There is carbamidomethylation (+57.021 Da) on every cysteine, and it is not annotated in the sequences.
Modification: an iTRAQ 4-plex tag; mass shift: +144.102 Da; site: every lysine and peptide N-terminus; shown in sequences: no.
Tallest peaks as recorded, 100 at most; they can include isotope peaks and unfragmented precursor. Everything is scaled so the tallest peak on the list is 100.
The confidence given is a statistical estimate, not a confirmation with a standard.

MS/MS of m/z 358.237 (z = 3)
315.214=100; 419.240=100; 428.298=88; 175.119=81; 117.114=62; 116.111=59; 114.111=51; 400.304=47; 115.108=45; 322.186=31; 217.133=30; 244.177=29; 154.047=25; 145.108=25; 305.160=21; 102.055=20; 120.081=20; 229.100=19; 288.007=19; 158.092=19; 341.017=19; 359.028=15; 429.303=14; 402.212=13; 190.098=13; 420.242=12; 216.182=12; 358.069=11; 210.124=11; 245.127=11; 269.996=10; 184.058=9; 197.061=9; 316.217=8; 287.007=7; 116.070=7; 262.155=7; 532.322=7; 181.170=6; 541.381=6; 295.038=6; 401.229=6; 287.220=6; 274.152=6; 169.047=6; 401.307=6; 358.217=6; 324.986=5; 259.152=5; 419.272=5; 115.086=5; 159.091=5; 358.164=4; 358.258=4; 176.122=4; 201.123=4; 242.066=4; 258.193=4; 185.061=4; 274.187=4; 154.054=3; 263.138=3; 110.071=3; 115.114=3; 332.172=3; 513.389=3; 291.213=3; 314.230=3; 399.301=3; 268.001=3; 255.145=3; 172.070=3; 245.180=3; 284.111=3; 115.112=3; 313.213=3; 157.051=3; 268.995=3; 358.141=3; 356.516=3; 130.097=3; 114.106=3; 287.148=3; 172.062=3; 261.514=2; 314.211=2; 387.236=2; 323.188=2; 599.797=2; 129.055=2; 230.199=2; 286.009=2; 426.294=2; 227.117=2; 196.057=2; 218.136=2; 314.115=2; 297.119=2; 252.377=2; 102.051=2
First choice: VAIIIPFR
ID confidence: 0.95
Theoretical neutral mass: 1071.6926 Da
Share of listed intensity explained: 72%
Neutral mass: 1071.689 Da
Annotated peaks: 114.106 is reporter | 114.111 is reporter | 115.108 is reporter | 115.112 is reporter | 115.114 is reporter | 116.111 is reporter | 117.114 is reporter | 120.081 is immonium F | 145.108 is whole tag | 158.092 is y1-NH3 | 175.119 is y1 | 176.122 is y1 M+1 | 210.124 is y3(2+) | 216.182 is a1 | 217.133 is internal-PF-CO | 218.136 is internal-PF-CO M+1 | 244.177 is b1 | 245.127 is internal-PF | 245.180 is b1 M+1 | 287.220 is a2 | 305.160 is y2-NH3 | 315.214 is b2 | 316.217 is b2 M+1 | 322.186 is y2 | 323.188 is y2 M+1 | 400.304 is a3 | 401.229 is y3-H2O | 401.307 is a3 M+1 | 402.212 is y3-NH3 | 419.240 is y3 | 420.242 is y3 M+1 | 428.298 is b3 | 429.303 is b3 M+1 | 513.389 is a4 | 532.322 is y4 | 541.381 is b4

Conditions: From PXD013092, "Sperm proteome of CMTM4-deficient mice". The sample was taken from Mus musculus. The digestion used trypsin. Acquired on Q Exactive.